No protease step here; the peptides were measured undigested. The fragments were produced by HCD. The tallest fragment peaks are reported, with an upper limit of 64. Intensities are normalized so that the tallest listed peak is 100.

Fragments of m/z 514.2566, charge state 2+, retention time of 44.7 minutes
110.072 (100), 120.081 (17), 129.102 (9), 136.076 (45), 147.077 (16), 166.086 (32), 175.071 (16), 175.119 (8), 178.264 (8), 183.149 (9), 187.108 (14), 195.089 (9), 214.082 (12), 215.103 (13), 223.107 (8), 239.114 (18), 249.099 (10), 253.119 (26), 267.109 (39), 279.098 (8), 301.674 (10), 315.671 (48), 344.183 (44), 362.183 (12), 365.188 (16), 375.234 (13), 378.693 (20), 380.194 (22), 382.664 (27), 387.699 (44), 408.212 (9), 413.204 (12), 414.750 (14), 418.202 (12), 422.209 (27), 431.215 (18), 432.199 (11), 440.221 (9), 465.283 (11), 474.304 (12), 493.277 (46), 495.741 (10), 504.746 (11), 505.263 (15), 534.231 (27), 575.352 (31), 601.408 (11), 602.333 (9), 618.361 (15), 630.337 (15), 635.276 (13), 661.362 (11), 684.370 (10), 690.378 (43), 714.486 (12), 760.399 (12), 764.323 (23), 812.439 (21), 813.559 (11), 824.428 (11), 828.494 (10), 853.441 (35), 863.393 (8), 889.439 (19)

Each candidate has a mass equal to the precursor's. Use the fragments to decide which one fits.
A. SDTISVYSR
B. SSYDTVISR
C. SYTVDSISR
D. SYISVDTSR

It is B, SSYDTVISR.

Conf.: confident
Assignments:
136.076	immonium Y
690.378	y6
853.441	y7
575.352	y5
175.071	b2
147.077	a2
375.234	y3
474.304	y4
175.119	y1